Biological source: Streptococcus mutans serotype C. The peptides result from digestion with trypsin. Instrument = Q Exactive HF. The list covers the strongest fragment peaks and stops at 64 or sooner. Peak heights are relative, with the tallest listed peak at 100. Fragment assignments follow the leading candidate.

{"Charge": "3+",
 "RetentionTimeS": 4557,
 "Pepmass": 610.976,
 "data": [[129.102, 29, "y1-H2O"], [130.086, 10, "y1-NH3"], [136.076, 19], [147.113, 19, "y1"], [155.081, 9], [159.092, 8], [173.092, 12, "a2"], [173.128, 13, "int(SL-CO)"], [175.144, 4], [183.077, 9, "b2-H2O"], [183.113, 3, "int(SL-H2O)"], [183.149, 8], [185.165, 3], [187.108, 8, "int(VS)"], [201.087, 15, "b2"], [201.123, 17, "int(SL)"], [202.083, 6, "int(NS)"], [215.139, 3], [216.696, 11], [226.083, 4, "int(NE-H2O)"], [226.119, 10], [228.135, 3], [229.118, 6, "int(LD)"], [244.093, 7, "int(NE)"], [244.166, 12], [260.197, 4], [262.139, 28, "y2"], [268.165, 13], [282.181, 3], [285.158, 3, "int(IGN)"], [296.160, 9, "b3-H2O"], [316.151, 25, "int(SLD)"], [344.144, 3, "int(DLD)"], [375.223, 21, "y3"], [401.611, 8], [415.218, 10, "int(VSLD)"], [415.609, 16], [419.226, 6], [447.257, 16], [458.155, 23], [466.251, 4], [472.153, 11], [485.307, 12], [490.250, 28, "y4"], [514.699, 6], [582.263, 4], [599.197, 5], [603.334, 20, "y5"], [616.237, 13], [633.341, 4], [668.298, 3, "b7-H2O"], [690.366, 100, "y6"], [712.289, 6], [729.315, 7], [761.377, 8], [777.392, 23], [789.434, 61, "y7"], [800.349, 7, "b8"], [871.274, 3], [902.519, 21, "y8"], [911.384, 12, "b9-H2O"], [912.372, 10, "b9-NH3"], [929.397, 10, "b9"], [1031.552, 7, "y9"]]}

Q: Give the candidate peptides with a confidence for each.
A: EAIGNNSNELVSLDLDK (confident, 99%)

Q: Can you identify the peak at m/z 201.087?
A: m/z 201.087, ion b2, the first 2 residues (EA), charge 1+.

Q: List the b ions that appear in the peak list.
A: b2, b8 and b9.

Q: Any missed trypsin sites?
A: Missed cleavages: none.